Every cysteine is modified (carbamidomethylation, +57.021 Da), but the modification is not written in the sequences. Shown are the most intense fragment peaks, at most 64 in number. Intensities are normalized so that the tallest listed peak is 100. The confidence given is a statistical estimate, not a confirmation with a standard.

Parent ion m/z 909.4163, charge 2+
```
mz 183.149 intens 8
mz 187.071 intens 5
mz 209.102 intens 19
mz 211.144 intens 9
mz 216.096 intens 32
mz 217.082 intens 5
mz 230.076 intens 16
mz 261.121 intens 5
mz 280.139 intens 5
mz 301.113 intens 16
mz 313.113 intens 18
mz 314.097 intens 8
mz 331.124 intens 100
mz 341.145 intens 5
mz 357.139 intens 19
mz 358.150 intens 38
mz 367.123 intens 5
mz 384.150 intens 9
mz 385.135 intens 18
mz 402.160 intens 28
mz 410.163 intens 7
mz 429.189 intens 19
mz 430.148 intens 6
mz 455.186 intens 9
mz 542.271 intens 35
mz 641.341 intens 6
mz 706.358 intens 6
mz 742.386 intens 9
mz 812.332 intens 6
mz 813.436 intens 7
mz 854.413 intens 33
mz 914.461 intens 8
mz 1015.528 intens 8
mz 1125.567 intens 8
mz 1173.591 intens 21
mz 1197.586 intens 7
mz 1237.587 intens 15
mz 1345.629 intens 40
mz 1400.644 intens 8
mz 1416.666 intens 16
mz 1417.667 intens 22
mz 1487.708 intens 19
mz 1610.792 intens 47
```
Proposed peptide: TNDAAGDGTTTATVLAHAM (prob. 99%)
Mods: none | Elemental formula: C73H120N22O30S | Calculated monoisotopic mass: 1816.8261 Da | Error: -4.5 ppm | Bond coverage: 13 of 18 | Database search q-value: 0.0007 | Specificity: one end was not made by the enzyme | Residues whose order the peaks leave open: T1-N2, G6-D7, G8-T9, H17-M19
Identified fragments: 358.150: y(3) +HAM, 429.189: y(4) +A, 542.271: y(5) +L, 641.341: y(6) +V, 742.386: y(7) +T, 813.436: y(8) +A, 914.461: y(9) +T, 1015.528: y(10) +T, 1173.591: y(12) +GT, 1345.629: y(14) +GD, 1416.666: y(15) +A, 1487.708: y(16) +A, 216.096: b(2) +TN, 331.124: b(3) +D, 402.160: b(4) +A, 313.113: b(3)-H2O, 314.097: b(3)-NH3, 384.150: b(4)-H2O, 385.135: b(4)-NH3, 455.186: b(5)-H2O, 187.071: int DA, 209.102: int AH, 230.076: int ND, 280.139: int AHA, 301.113: int NDA, 1417.667: y(15) isotope

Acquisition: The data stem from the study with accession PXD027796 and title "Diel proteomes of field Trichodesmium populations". Peptides were generated by digestion with trypsin. The peptides were measured on Q Exactive HF.